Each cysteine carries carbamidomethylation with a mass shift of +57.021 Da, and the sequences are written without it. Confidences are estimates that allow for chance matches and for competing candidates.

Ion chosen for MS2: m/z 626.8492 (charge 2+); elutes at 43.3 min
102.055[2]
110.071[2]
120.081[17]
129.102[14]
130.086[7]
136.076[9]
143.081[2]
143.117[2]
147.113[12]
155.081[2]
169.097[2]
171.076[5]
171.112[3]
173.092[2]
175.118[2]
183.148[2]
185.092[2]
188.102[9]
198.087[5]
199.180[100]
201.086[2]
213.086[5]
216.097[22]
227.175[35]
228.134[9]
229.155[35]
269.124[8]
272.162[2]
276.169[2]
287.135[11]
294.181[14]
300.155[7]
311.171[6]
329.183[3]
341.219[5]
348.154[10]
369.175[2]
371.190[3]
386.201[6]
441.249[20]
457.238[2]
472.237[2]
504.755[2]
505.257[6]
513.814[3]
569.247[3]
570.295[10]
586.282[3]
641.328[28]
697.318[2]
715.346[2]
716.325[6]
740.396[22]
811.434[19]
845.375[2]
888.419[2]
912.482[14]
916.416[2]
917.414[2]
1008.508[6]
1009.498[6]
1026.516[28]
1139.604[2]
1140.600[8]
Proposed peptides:
#1 ILNTAVAEFFK | near certain
Mods: none
Formula: C60H93N13O16
Calculated mass: 1251.6863 Da
Error: -2.0 ppm
Matched intensity: 82%
Bonds covered: 10 of 10
Protein match: CCR4-NOT transcription complex subunit 10 (CNOT10, Q9H9A5)
Protein positions: 64-74
Precursor neutral mass: 1251.684 Da
Peak identities:
102.055 imm E
120.081 imm F
129.102 y1-H2O
130.086 y1-NH3
143.117 int(AV-CO)
147.113 y1
155.081 int(TA-H2O)
171.112 int(AV)
173.092 int(TA)
188.102 int(NT-CO)
198.087 int(NT-H2O)
199.180 a2
201.086 int(AE)
216.097 int(NT)
227.175 b2
228.134 int(LN)
269.124 int(NTA-H2O)
272.162 int(TAV)
276.169 y2-H2O
287.135 int(NTA)
294.181 y2
300.155 int(VAE)
311.171 int(LNT-H2O)
329.183 int(LNT)
341.219 b3
348.154 int(AEF)
371.190 int(AVAE)
386.201 int(NTAV)
441.249 y3
504.755 y9-H2O++
505.257 y9-NH3++
570.295 y4
641.328 y5
740.396 y6
811.434 y7
912.482 y8
1008.508 y9-H2O
1009.498 y9-NH3
1026.516 y9
1139.604 y10

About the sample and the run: The sample comes from Homo sapiens. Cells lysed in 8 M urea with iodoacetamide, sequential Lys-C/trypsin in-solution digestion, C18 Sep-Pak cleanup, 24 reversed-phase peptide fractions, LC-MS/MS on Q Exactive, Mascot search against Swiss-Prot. Fragmentation was done with HCD.